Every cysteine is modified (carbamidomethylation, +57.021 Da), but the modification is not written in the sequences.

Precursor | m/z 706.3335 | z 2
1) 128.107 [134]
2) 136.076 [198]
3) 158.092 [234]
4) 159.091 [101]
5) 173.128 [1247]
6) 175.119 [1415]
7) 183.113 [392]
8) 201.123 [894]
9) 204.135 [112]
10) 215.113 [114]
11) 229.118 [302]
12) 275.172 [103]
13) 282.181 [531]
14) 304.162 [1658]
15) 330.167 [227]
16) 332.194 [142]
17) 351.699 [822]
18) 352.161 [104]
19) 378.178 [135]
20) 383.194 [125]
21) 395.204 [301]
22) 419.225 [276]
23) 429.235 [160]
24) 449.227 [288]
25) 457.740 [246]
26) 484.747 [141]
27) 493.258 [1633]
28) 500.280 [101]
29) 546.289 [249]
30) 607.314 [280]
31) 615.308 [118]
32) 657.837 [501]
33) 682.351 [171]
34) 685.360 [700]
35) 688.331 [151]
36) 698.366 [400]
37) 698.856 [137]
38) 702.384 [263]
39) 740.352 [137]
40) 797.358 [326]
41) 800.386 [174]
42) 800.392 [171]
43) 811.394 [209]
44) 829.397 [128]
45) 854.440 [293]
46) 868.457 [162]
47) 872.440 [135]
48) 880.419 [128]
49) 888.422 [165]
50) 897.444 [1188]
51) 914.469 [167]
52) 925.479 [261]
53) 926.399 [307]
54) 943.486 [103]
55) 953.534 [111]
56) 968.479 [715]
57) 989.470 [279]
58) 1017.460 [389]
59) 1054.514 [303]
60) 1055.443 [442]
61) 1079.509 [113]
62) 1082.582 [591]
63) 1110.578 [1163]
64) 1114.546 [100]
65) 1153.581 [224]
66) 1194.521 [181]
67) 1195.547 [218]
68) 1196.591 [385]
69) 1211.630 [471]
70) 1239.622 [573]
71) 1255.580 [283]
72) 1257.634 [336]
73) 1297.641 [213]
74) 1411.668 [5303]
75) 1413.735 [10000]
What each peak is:
175.119: y1
395.204: y3
797.358: y6
926.399: y7
1055.443: y8
201.123: b2
615.308: b5
888.422: b7
1017.460: b8
158.092: y1-NH3
215.113: y2-NH3
378.178: y3-NH3
1194.521: y9-NH3
183.113: b2-H2O
173.128: a2
989.470: a8
1411.668: p
136.076: immonium Y
159.091: immonium W
Candidate peptides:
#1 SLREESWEYGR, confident
Molecular formula: C61H90N18O21
Monoisotopic mass: 1410.6528 Da
Precursor error: -0.2 ppm
Explained intensity: 30%
Cleavages seen: 7 of 10
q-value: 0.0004
Protein match: Putative RNA-binding protein Luc7-like 1 (Luc7l, Q9CYI4)
Residues: 331-341
Neutral mass: 1410.652 Da

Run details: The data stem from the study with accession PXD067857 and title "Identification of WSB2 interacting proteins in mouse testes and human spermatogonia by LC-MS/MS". The study's record names Homo sapiens and Mus musculus. Sample details: material: testis lysate; treatment: control IgG pull-down. Protein digestion was performed with trypsin. The peptides were measured on Orbitrap Fusion Lumos. The peak lists were processed by MaxQuant, which moves fragments of known charge to their 1+ m/z.